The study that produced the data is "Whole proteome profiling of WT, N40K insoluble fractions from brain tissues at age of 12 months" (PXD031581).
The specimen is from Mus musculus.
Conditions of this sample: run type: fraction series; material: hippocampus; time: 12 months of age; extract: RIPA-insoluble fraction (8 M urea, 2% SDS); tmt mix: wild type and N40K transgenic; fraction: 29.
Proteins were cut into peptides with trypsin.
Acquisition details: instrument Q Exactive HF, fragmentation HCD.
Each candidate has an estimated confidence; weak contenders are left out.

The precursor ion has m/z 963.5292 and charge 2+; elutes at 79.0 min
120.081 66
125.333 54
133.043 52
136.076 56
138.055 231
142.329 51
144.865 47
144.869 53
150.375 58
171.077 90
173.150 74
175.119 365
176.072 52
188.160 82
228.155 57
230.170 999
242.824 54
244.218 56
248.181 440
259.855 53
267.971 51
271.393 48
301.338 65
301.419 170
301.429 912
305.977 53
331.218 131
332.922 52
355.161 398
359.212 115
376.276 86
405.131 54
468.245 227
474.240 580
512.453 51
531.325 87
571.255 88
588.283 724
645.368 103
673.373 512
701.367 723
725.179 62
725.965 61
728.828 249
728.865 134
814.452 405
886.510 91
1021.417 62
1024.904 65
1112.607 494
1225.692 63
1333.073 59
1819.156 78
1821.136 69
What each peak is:
m/z 175.119: y1
m/z 531.325: y5
m/z 645.368: y6
m/z 886.510: y8
m/z 1112.607: y10
m/z 1225.692: y11
m/z 359.212: b1
m/z 474.240: b2
m/z 588.283: b3
m/z 701.367: b4
m/z 814.452: b5
m/z 571.255: b3-NH3
m/z 331.218: a1
m/z 673.373: a4
m/z 355.161: internal-PEQ
m/z 468.245: internal-IPEQ
m/z 230.170: intact tag
First choice: (tmt)-EDNLIPEQINGSIVR (99%)
Modified residues: a TMT 6/10/11-plex tag on the N-terminus | Elemental formula: C80[13C]4H141N22[15N]O28 | Share of listed intensity explained: 60% | Bond coverage: 9 of 14